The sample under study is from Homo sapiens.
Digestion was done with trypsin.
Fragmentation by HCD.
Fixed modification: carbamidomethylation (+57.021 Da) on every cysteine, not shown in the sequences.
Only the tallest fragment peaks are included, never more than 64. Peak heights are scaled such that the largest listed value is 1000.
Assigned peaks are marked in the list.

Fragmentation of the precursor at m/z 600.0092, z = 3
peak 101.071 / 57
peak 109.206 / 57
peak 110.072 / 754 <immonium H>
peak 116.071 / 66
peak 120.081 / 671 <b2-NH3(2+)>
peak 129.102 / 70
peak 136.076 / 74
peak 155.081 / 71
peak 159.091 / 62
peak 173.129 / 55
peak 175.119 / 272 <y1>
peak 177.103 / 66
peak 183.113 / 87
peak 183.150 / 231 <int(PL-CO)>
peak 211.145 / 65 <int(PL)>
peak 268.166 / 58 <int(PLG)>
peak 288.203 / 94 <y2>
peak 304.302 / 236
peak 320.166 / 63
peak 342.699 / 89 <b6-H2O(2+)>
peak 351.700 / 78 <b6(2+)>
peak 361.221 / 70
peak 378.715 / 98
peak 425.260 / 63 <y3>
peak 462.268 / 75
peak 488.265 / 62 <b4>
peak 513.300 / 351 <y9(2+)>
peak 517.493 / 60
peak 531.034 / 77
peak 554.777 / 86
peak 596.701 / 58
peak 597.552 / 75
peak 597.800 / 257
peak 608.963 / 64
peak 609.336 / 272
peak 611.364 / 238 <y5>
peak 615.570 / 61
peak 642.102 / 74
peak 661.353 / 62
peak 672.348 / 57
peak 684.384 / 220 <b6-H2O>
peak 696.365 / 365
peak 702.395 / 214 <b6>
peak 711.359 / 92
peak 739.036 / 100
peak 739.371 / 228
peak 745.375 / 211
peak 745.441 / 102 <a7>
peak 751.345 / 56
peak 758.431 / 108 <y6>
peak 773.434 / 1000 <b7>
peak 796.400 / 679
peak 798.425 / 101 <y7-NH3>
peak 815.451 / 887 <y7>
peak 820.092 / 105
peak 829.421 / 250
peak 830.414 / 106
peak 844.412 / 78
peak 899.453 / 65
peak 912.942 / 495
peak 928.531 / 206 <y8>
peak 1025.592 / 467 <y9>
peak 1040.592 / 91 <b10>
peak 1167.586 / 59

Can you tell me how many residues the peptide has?
Residues: 16.

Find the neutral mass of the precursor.
From (m/z − 1.00728) × 3 we get 1797.006 Da.

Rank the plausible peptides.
{"RVTMLTAPLGFSVHLR": "high, 99%"}

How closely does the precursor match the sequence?
The calculated m/z is 600.0101, so the error is -1.4 ppm.

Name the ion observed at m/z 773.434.
The m/z 773.434 peak is b7, meaning the first 7 residues (RVTMLTA), charge 1+.

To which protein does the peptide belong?
5' exonuclease Apollo (DCLRE1B, Q9H816), residues 421 to 436.

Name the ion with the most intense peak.
That peak, m/z 773.434, is b7: the first 7 residues (RVTMLTA), charge 1+.